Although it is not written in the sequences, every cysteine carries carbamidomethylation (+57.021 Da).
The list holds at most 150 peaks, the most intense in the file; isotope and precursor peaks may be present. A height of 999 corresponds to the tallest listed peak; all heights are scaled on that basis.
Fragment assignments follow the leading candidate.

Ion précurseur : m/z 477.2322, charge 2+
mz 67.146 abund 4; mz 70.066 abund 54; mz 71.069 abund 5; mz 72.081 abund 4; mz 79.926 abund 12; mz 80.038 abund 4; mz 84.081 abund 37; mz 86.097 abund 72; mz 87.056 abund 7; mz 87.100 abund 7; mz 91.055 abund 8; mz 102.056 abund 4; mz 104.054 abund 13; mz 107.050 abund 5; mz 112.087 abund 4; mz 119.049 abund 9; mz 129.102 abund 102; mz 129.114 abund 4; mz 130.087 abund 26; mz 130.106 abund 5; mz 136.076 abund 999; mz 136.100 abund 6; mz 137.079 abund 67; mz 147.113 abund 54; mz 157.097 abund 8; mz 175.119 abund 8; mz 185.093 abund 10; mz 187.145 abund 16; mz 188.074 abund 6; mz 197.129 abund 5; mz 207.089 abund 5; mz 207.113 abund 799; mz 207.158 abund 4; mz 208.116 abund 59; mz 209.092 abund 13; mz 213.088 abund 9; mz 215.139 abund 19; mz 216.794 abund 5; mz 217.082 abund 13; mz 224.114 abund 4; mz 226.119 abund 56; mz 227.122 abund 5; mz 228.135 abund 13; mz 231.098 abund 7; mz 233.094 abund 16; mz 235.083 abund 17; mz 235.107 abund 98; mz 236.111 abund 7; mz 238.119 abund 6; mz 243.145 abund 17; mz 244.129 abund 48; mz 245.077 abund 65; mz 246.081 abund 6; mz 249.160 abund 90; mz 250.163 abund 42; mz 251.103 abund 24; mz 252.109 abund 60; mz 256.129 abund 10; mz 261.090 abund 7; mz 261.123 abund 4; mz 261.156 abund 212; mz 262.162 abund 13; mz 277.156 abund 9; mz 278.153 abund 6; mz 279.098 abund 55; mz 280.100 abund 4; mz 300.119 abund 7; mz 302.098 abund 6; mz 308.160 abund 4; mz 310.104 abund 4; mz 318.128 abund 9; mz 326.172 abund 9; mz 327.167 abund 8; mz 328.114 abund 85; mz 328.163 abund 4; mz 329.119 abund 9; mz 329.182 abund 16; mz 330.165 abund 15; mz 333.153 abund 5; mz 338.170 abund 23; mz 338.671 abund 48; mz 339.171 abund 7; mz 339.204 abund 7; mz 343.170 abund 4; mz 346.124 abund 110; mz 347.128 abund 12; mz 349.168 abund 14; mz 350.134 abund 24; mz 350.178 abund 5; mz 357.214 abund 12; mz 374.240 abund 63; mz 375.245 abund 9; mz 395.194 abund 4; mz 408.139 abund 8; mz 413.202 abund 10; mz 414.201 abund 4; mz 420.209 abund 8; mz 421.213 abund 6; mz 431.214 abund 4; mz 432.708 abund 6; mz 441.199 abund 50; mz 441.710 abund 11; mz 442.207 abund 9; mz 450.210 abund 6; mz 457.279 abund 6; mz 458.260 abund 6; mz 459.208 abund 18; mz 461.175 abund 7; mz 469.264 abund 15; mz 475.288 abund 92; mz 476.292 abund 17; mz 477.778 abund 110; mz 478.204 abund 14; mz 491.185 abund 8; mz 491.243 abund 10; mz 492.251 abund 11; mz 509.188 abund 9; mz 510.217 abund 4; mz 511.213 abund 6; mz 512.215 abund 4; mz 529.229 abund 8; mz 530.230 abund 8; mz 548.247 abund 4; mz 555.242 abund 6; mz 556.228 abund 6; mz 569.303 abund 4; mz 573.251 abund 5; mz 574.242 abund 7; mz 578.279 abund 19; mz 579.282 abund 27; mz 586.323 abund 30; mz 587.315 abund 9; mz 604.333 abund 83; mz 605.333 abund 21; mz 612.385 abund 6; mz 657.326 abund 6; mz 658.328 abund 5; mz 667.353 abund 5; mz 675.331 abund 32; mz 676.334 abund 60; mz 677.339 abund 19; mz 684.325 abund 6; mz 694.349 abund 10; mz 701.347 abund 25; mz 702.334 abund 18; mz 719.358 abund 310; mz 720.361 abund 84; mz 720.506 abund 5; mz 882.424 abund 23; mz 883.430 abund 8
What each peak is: 147.113 y1, 261.156 y2, 374.240 y3, 475.288 y4, 604.333 y5, 719.358 y6, 882.424 y7, 441.710 y7++, 235.107 b2, 350.134 b3, 129.102 y1-H2O, 130.087 y1-NH3, 243.145 y2-H2O, 244.129 y2-NH3, 357.214 y3-NH3, 457.279 y4-H2O, 458.260 y4-NH3, 586.323 y5-H2O, 701.347 y6-H2O, 702.334 y6-NH3, 432.708 y7-H2O++, 207.113 a2, 187.145 internal TL-CO, 197.129 internal TL-H2O, 213.088 internal ET-H2O, 215.139 internal TL, 217.082 internal DE-CO, 228.135 internal LN, 231.098 internal ET, 245.077 internal DE, 251.103 internal YD-CO, 279.098 internal YD, 328.114 internal DET-H2O, 329.182 internal TLN, 346.124 internal DET, 408.139 internal YDE, 459.208 internal DETL, 509.188 internal YDET, 84.081 Imm-K-NH3, 86.097 Imm-L/I, 87.056 Imm-N, 102.056 Imm-E, 136.076 Imm-Y, 87.100 Imm-L/I 13C, 130.106 y1-H2O 13C, 137.079 Imm-Y 13C, 208.116 a2 13C, 236.111 b2 13C, 246.081 internal DE 13C, 262.162 y2 13C, 280.100 internal YD 13C, 329.119 internal DET-H2O 13C, 347.128 internal DET 13C, 375.245 y3 13C, 476.292 y4 13C, 605.333 y5 13C, 720.361 y6 13C, 883.430 y7 13C
Peptide: AYDETLNK
Assignment confidence: very high, 99%
PTMs: none
Formula: C41H64N10O16
Error: -0.3 ppm
Intensity explained: 76%
Precursor neutral mass: 952.450 Da
Order taken from the database: none

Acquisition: Sample species: Segatella baroniae B14. Conditions of this sample: strain: B14; material: cells; medium: M2-B. Digestion enzyme: trypsin. The spectra come from Q Exactive HF, and fragmentation was by HCD.